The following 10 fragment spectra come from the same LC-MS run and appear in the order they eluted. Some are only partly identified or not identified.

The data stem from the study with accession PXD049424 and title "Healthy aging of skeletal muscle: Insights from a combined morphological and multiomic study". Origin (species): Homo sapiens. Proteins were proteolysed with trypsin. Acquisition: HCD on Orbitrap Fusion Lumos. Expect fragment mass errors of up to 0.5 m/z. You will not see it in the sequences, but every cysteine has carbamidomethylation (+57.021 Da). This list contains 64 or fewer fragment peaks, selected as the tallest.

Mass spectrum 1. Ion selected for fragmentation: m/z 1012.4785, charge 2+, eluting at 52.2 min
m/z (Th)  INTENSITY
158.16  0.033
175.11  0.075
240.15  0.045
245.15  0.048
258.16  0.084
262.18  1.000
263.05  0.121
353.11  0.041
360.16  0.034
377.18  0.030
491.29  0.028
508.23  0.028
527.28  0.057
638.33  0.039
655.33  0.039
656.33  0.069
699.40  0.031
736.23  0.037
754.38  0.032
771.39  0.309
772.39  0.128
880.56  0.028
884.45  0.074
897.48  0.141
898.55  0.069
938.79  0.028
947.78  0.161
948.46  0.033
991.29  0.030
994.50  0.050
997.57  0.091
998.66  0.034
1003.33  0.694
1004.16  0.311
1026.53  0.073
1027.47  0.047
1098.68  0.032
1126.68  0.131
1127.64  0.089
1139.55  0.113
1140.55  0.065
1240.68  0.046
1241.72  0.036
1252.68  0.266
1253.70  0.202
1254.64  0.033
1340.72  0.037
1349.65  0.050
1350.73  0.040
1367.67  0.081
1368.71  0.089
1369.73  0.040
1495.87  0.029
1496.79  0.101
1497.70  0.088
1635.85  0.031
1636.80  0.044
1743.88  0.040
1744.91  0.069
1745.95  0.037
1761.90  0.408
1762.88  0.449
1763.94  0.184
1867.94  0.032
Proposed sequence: EQIREDILENQFMDSR via the M+1 peak
Est. probability: 90%
Theoretical neutral mass: 2021.9477 Da
Cleavages seen: 14 of 15
Protein's organism: Homo sapiens
Order not fixed by the main ion series: I3-R4
Fragment matches: {"y2": 262.18, "precursor-H2O 2+": 1003.33, "b14 13C": 1762.88, "b14": 1761.90, "b6": 771.39, "y10": 1252.68, "y10 13C": 1253.70, "y15 2+": 947.78, "y7": 897.48, "b9": 1126.68, "b6 13C": 772.39, "y9": 1139.55, "y12": 1496.79, "b8": 997.57, "b9 13C": 1127.64, "b11": 1368.71, "y12 13C": 1497.70, "b2": 258.16, "y11": 1367.67, "y1": 175.11, "b7": 884.45, "y8": 1026.53, "b5": 656.33, "y7 13C": 898.55, "b14-NH3": 1744.91, "y9 13C": 1140.55, "b4": 527.28, "y11-H2O": 1349.65, "y2-NH3": 245.15, "y8 13C": 1027.47, "b10": 1240.68, "b2-H2O": 240.15, "b3-H2O": 353.11, "b14-H2O": 1743.88, "b11 13C": 1369.73, "y5": 655.33, "b14-NH3 13C": 1745.95, "a11": 1340.72, "b10 13C": 1241.72, "b8 13C": 998.66, "y3-NH3": 360.16, "y1-NH3": 158.16, "a9": 1098.68, "b6-NH3": 754.38, "y13-NH3": 1635.85, "y3": 377.18, "y4": 508.23, "y4-NH3": 491.29}

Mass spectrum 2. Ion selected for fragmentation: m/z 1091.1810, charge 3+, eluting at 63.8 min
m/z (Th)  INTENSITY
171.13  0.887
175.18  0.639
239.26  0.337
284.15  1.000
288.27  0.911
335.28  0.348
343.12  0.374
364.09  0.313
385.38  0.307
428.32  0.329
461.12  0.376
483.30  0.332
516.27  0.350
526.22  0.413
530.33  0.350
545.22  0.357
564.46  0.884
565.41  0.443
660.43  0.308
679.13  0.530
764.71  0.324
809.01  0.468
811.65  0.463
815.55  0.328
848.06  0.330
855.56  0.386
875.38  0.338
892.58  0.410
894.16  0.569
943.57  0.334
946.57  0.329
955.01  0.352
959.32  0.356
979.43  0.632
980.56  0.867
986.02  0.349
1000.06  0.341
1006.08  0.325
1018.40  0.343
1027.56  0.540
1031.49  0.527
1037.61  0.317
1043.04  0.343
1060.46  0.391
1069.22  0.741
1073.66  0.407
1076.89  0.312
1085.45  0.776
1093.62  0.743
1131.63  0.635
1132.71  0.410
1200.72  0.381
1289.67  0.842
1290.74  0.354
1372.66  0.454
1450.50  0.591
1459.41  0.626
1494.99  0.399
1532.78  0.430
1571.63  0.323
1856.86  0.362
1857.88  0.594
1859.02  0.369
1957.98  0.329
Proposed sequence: AVLASMDNENMHTPDIGGQGTTSEAIQ[Deamidated]DVIR
Est. probability: 75%
Fragment matches: {"b3": 284.15, "y2": 288.27, "b2": 171.13, "precursor-H2O 3+": 1085.45, "y1": 175.18, "y27 2+": 1459.41, "y18": 1857.88, "y9": 1031.49, "y15": 1532.78, "y28 2+": 1494.99, "y18 13C": 1859.02, "y7": 815.55}

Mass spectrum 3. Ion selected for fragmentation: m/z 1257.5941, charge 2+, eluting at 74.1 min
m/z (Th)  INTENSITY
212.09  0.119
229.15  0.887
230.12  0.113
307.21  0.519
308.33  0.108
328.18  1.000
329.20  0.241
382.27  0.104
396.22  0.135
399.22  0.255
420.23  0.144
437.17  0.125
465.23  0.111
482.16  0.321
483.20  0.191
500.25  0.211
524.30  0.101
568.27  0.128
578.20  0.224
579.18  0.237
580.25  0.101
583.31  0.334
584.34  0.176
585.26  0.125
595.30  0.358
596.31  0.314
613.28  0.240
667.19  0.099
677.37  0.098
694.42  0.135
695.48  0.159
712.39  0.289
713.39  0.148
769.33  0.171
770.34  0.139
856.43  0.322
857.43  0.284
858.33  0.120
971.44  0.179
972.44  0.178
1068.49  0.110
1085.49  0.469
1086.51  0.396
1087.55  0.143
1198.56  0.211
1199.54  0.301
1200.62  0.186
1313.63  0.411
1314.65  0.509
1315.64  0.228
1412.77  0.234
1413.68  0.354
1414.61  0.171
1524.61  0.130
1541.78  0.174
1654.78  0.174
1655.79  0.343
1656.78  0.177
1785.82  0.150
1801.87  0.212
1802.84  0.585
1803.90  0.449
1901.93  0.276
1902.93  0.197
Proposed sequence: NNVATLVFNQVDIN[Deamidated]DSGEYICK
Est. probability: 60%
Fragment matches: {"b3": 328.18, "b2": 229.15, "y15": 1802.84, "y2": 307.21, "y11": 1314.65, "y15 13C": 1803.90, "y9": 1086.51, "b6-H2O": 595.30, "y12": 1413.68, "y14": 1655.79, "y4": 583.31, "y7": 856.43, "y10": 1199.54, "y5 or b7": 712.39, "y16": 1901.93, "b4": 399.22, "b6": 613.28, "b5": 500.25, "y16 13C": 1902.93, "y8": 971.44, "y14 13C": 1656.78, "y13": 1541.78, "y12 13C": 1414.61, "y6": 769.33, "b7-NH3": 695.48, "y15-NH3 or b17-NH3": 1785.82, "y3": 420.23, "y9 13C": 1087.55, "b7-H2O": 694.42, "y13-NH3": 1524.61, "b2-NH3": 212.09, "y9-H2O": 1068.49, "b4-NH3": 382.27}

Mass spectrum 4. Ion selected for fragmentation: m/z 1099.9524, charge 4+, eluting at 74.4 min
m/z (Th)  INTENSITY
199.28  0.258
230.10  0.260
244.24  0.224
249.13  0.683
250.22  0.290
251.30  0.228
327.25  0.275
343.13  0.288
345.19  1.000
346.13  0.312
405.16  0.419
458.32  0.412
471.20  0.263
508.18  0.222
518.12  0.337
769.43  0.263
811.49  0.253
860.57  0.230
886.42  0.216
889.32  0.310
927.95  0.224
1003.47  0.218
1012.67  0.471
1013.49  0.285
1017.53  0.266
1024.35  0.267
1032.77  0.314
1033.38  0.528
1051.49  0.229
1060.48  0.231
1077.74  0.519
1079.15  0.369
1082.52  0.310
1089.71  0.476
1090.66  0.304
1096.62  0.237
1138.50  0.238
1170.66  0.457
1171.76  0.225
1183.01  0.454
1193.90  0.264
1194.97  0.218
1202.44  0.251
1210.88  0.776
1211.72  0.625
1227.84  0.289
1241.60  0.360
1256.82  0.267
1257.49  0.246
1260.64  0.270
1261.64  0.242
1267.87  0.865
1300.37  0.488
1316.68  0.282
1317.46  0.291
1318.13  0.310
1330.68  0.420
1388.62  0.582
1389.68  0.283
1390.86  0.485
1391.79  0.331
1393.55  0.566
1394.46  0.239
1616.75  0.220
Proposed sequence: LYSEDYDDNYDYLESGNWMN[Deamidated]DYDSTSHDVHMYLPTK
Est. probability: 50%
Could also be: LYSEDYDDNYDYLESGN[Deamidated]WMNDYDSTSHDVHMYLPTK, probability 15%
Fragment matches for the leading candidate: {"y3": 345.19, "a2": 249.13, "b11": 1393.55, "y18 2+": 1077.74, "y22 2+": 1300.37, "y17 2+": 1012.67, "y4": 458.32, "y7": 889.32, "y20 2+": 1227.84, "y3-H2O": 327.25, "b10-H2O": 1260.64, "y21 2+": 1256.82, "y2-H2O or y4 2+": 230.10, "b10-H2O 13C": 1261.64, "b11 13C": 1394.46, "b7": 886.42}

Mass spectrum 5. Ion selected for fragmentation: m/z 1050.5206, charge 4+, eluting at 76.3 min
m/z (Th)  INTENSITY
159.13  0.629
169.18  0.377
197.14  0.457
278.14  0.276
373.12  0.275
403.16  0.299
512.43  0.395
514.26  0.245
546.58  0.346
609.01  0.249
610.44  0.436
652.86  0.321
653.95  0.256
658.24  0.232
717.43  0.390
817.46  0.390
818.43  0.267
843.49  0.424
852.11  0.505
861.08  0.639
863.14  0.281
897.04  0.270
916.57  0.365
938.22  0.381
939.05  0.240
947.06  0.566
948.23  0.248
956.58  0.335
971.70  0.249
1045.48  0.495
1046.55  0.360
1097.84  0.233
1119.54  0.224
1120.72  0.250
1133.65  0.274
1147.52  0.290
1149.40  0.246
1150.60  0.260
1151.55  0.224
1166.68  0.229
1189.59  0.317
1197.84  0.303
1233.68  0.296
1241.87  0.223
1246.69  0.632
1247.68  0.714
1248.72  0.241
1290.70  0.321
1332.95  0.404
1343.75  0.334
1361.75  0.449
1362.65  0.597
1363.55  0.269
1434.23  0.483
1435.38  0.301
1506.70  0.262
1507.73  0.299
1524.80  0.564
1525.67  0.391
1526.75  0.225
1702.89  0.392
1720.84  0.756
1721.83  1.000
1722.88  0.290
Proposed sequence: IPGPPGKPVIYNVTSD[Dehydrated]GMSLTWDAPVYDGGSEVTGFHVEK
Est. probability: 30%
Could also be: IPGPPGKPVIYNVT[Dehydrated]SDGMSLTWDAPVYDGGSEVTGFHVEK, probability 20%; IPGPPGKPVIYNVTSDGMS[Dehydrated]LTWDAPVYDGGSEVTGFHVEK, probability 20%; IPGPPGKPVIYNVTS[Dehydrated]DGMSLTWDAPVYDGGSEVTGFHVEK, probability 10%
Fragment matches for the leading candidate: {"y16 13C": 1721.83, "y16": 1720.84, "y16 2+": 861.08, "y12": 1246.69, "Imm-W": 159.13, "b19 2+": 947.06, "y14": 1524.80, "y9": 1045.48, "y27 2+": 1434.23, "y13": 1361.75, "b9": 843.49, "b13": 1332.95, "y4": 512.43, "y14 13C": 1525.67, "b14 2+": 717.43, "y7": 817.46, "y8": 916.57, "y9 13C": 1046.55, "b10": 956.58, "y11": 1189.59, "y22 2+": 1197.84, "y14-NH3": 1507.73, "b12": 1233.68, "b22 2+": 1147.52, "b8 2+": 373.12, "y14-H2O": 1506.70, "y20 2+": 1097.84, "b11": 1119.54}

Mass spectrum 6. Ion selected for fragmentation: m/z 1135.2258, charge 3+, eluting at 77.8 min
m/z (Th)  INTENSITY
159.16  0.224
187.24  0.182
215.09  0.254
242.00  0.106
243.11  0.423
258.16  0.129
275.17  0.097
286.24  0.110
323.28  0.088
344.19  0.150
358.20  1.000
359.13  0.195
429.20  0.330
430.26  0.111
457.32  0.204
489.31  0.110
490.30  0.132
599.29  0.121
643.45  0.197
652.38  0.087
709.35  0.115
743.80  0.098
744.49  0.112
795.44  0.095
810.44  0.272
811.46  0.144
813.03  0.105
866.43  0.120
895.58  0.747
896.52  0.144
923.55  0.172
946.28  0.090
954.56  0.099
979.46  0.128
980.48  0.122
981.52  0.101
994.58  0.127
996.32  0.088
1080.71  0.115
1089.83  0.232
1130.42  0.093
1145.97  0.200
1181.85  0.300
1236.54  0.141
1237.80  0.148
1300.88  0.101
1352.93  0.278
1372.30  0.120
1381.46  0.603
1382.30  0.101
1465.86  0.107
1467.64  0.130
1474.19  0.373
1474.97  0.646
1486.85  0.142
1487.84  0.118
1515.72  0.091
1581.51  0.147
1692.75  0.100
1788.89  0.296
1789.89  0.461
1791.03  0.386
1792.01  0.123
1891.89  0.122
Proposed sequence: IEDVWGENVALTWTPPKDDGN[Deamidated]AAITGYTIQK
Est. probability: 90%
Theoretical neutral mass: 3402.6620 Da
Precursor error: -1.9 ppm
Cleavages seen: 19 of 30
Protein's organism: Homo sapiens
Order not fixed by the main ion series: I1-E2, G6-V9, T12-W13, P16-K17, G20-A22, T28-I29, Q30-K31
Fragment matches: {"b3": 358.20, "y17 2+": 895.58, "y26 2+": 1381.46, "y17": 1789.89, "b2": 243.11, "y17 13C": 1791.03, "y27 2+": 1474.19, "a4": 429.20, "y22 2+": 1181.85, "y25 2+ or y13": 1352.93, "y7": 810.44, "a2": 215.09, "y20 2+": 1089.83, "Imm-W": 159.16, "b4": 457.32, "y21 2+": 1145.97, "b5": 643.45, "b3 13C": 359.13, "y8": 923.55, "y12": 1237.80, "y29 2+": 1581.51, "y7 13C": 811.46, "y14": 1467.64, "y2-NH3": 258.16, "y9": 994.58, "y26-H2O 2+": 1372.30, "y20-H2O 2+": 1080.71, "y6": 709.35, "y4": 489.31, "y16": 1692.75, "y2": 275.17, "y18 2+": 946.28, "y5": 652.38}

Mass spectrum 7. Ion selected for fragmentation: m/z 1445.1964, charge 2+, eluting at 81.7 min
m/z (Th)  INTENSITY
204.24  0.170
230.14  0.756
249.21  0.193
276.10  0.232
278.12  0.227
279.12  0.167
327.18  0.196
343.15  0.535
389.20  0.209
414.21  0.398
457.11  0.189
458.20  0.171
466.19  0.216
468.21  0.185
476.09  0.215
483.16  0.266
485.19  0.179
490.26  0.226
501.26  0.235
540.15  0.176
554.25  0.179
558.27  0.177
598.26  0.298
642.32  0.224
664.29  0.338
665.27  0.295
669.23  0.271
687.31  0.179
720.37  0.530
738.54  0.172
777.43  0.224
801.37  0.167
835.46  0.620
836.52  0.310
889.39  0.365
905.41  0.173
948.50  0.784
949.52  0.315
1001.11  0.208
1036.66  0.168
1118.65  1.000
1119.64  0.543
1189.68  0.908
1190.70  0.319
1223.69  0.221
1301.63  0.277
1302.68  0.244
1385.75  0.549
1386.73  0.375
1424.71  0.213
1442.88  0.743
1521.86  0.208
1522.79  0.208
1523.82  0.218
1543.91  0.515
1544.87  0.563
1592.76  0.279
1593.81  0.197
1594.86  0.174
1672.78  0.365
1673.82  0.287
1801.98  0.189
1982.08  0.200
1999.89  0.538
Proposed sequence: TQLASWSDPTEETGPVAGILDTETLEK via the M+1 peak
Est. probability: 85%
Theoretical neutral mass: 2887.3975 Da
Cleavages seen: 19 of 26
Protein's organism: Homo sapiens
Order not fixed by the main ion series: T1-Q2, S7-D8, P9-T10, P15-V16, G18-I19, T22-E23, E26-K27
Fragment matches: {"y10": 1118.65, "y11": 1189.68, "y8": 948.50, "b2": 230.14, "y14": 1442.88, "y7": 835.46, "y15 13C": 1544.87, "y13": 1385.75, "y10 13C": 1119.64, "y19": 1999.89, "b3": 343.15, "y6": 720.37, "y15": 1543.91, "b4": 414.21, "y13 13C": 1386.73, "y16": 1672.78, "b8": 889.39, "y11 13C": 1190.70, "y8 13C": 949.52, "y7 13C": 836.52, "y16 13C": 1673.82, "b6-H2O": 669.23, "b5-H2O": 483.16, "b5": 501.26, "y2": 276.10, "y4": 490.26, "y14-H2O": 1424.71, "y3": 389.20, "y19-H2O": 1982.08, "y17": 1801.98, "b6": 687.31}

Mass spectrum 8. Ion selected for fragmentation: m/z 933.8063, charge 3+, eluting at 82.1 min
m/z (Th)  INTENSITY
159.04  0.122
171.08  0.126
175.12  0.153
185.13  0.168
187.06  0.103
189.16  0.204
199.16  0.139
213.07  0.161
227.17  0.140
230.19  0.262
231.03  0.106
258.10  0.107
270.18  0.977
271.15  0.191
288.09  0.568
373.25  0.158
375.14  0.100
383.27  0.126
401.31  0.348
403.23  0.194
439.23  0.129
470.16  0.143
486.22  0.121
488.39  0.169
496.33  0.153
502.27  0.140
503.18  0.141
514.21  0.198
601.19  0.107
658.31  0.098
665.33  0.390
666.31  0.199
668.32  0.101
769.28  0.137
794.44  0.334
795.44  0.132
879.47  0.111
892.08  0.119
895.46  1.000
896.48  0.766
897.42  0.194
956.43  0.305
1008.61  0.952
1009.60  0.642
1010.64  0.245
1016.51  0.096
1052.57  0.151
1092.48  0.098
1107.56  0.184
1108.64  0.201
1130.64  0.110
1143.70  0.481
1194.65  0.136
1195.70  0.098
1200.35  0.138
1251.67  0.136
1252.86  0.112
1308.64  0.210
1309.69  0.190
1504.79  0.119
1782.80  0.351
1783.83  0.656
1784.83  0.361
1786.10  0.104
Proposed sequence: unidentified

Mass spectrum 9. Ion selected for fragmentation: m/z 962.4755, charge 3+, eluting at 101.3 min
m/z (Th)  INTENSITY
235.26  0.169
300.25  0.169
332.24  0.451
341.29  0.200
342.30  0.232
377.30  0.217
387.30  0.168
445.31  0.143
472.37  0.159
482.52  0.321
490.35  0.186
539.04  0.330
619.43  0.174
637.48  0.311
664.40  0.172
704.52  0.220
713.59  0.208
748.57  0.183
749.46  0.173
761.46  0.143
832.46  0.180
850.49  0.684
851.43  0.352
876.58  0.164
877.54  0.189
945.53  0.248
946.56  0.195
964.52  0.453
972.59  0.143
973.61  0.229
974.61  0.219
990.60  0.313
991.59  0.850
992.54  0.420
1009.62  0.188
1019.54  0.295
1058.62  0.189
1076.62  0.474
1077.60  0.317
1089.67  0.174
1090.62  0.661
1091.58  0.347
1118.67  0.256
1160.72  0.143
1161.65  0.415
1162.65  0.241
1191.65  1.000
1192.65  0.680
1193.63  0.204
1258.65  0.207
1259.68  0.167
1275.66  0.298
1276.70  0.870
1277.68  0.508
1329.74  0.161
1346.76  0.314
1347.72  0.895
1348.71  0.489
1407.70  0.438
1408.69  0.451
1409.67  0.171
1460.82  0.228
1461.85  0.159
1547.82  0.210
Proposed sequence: TPSSYGAGELLDFSLADAVNQ[Ammonia-loss]EFLTTR
Est. probability: 20%
Could also be: TPSSYGAGELLDFSLADAVN[Ammonia-loss]QEFLTTR, probability 15%
Fragment matches for the leading candidate: {"b12": 1191.65, "y12": 1347.72, "y11": 1276.70, "y8": 991.59, "b9": 850.49, "b12 13C": 1192.65, "y9": 1090.62, "y11 13C": 1277.68, "y12 13C": 1348.71, "b11": 1076.62, "b14-H2O 13C": 1408.69, "b14-H2O": 1407.70, "y8 13C": 992.54, "y10": 1161.65, "b9 13C": 851.43, "y9 13C": 1091.58, "b11 2+": 539.04, "b11 13C": 1077.60, "y5": 637.48, "b10-H2O": 945.53, "y10 13C": 1162.65, "y8-H2O": 973.61, "y13": 1460.82, "b14-H2O 2+": 704.52, "y3": 377.30, "y14": 1547.82, "b14 2+": 713.59, "y11-H2O": 1258.65, "y7": 877.54, "b11-H2O": 1058.62, "y18-H2O 2+": 1009.62, "y4": 490.35, "y6-H2O": 748.57, "b9-H2O": 832.46, "y5-H2O": 619.43, "b7": 664.40, "y12-H2O": 1329.74, "y13 13C": 1461.85, "y4-H2O": 472.37}

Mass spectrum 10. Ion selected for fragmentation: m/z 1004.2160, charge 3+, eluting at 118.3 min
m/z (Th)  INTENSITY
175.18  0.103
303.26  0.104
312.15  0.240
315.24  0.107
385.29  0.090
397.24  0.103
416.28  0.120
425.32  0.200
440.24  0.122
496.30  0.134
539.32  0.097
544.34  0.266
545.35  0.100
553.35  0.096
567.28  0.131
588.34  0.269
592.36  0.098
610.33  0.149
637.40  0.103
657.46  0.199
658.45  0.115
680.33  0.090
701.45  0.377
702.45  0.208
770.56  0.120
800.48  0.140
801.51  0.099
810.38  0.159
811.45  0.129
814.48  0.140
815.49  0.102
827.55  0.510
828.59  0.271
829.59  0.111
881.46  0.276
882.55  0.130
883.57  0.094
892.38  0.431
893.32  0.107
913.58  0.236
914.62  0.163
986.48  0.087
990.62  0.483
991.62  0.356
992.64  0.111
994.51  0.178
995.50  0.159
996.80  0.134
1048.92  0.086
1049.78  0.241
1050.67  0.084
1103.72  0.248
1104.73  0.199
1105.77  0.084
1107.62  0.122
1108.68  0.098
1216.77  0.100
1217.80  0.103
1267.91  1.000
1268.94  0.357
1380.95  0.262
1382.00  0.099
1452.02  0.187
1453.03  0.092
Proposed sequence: IVPVDIYIPGCPPTAEALLYGILQLQR via the M+1 peak
Est. probability: 50%
Fragment matches: {"y7": 827.55, "y8": 990.62, "y16 2+": 892.38, "y8 13C": 991.62, "y7 13C": 828.59, "y4": 544.34, "y9": 1103.72, "b8": 913.58, "y9 13C": 1104.73, "y5": 657.46, "b8 13C": 914.62, "b7": 800.48, "y3": 416.28, "y6": 770.56, "y2": 303.26, "b6": 637.40, "y1": 175.18, "y4 13C": 545.35, "y10": 1216.77}